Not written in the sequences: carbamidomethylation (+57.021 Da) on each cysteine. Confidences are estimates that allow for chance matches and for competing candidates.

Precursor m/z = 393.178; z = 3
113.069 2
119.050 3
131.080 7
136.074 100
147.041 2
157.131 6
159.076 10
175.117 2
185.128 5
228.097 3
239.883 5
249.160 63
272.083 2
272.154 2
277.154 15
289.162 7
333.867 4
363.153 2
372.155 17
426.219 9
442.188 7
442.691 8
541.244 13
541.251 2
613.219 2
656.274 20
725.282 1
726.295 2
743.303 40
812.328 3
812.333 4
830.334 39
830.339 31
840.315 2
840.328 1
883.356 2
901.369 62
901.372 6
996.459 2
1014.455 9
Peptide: YLASSDDHNR (0.99)
Mods: none; Formula: C48H72N16O19; Matched intensity: 70%; Bond coverage: 9 of 9; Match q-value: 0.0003; Residues the ladder does not order: none
Assigned peaks:
113.069 2 unknown
119.050 3 unknown
131.080 7 int AS-CO
136.074 100 Imm-Y
147.041 2 unknown
157.131 6 int LA-CO
159.076 10 int AS
175.117 2 y1
185.128 5 int LA
228.097 3 unknown
239.883 5 unknown
249.160 63 a2
272.083 2 unknown
272.154 2 unknown
277.154 15 b2
289.162 7 y2
333.867 4 unknown
363.153 2 y6-H2O++
372.155 17 y6++
426.219 9 y3
442.188 7 y8-H2O++
442.691 8 unknown
541.244 13 unknown
541.251 2 y4
613.219 2 unknown
656.274 20 y5
725.282 1 y6-H2O
726.295 2 unknown
743.303 40 y6
812.328 3 y7-H2O
812.333 4 unknown
830.334 39 unknown
830.339 31 y7
840.315 2 unknown
840.328 1 unknown
883.356 2 y8-H2O
901.369 62 unknown
901.372 6 y8
996.459 2 y9-H2O
1014.455 9 y9

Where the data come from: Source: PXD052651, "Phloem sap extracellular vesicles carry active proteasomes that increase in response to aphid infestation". The specimen is from Cucumis melo var. momordica. The sample: material: phloem sap extracellular vesicles. Proteins were subjected to digestion with trypsin. MS/MS acquired on TripleTOF 5600.